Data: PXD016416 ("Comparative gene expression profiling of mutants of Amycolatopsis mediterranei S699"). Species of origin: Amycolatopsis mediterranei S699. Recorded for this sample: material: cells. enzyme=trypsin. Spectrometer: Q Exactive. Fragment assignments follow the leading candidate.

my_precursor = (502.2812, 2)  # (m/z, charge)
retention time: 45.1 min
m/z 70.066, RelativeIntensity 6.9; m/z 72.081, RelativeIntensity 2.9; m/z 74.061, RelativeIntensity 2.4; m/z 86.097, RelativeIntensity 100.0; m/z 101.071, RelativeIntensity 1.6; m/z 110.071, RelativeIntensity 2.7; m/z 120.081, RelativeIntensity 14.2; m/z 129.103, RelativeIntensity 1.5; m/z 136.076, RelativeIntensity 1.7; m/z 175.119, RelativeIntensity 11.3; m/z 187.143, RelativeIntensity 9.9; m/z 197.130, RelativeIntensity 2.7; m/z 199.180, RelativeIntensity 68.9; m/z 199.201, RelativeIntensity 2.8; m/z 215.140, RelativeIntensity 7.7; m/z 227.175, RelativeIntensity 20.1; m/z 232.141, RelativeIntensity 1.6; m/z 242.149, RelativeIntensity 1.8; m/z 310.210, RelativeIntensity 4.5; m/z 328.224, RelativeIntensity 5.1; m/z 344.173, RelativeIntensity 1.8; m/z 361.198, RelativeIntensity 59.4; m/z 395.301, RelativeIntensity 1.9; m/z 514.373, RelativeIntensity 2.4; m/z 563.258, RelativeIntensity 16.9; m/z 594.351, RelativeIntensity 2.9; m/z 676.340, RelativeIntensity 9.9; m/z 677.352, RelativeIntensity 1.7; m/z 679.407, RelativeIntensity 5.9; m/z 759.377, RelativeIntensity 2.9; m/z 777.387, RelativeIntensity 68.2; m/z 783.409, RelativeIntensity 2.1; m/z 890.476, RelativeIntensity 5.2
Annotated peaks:
m/z 175.119: y_1
m/z 361.198: y_2
m/z 563.258: y_4
m/z 676.340: y_5
m/z 777.387: y_6
m/z 890.476: y_7
m/z 227.175: b_2
m/z 328.224: b_3
m/z 344.173: y_2-17
m/z 759.377: y_6-18
m/z 310.210: b_3-18
m/z 199.180: a_2
m/z 187.143: internal IT-28
m/z 197.130: internal IT-18
m/z 215.140: internal IT
m/z 74.061: immonium T
m/z 86.097: immonium L/I
Candidate peptides:
  LITLSDWR (almost certain, 99%)
PTMs: none
Molecular formula: C46H74N12O13
Error: -2.0 ppm
Cleavages seen: 6 of 7
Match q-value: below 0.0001
Protein match: Uncharacterized protein (RAM_39465, A0A9R0P539)
Observed mass: 1002.548 Da